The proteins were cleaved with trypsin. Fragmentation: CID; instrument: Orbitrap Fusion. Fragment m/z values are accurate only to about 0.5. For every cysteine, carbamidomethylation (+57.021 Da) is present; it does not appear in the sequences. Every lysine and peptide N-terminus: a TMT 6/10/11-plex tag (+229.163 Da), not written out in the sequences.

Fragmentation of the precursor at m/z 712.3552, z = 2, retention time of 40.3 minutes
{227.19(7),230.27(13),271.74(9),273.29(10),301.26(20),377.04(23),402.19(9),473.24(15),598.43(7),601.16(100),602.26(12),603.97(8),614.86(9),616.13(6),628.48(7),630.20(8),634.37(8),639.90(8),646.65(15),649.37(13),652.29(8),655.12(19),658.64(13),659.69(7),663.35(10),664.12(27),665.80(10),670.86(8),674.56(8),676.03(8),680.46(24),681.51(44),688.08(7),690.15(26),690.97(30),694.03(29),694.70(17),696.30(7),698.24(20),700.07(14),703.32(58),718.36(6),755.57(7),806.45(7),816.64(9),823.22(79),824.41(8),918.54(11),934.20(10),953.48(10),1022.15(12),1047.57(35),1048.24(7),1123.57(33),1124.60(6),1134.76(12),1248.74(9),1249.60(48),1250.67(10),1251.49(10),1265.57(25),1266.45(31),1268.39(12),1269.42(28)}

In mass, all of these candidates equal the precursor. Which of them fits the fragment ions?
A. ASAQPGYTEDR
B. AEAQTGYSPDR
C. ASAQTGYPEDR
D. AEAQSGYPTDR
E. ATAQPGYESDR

E, i.e. ATAQPGYESDR.

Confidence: secure, 99%
Peak assignments: 377.04 [y_3] | 823.22 [y_7] | 1123.57 [y_10] | 301.26 [b_1] | 402.19 [b_2] | 473.24 [b_3] | 601.16 [b_4] | 698.24 [b_5] | 755.57 [b_6] | 918.54 [b_7] | 1047.57 [b_8] | 1249.60 [b_10] | 652.29 [y_5-NH3] | 806.45 [y_7-NH3] | 680.46 [b_5-H2O] | 273.29 [a_1] | 703.32 [precursor-H2O++] | 602.26 [b_4 M+1] | 824.41 [y_7 M+1] | 1124.60 [y_10 M+1] | 1250.67 [b_10 M+1]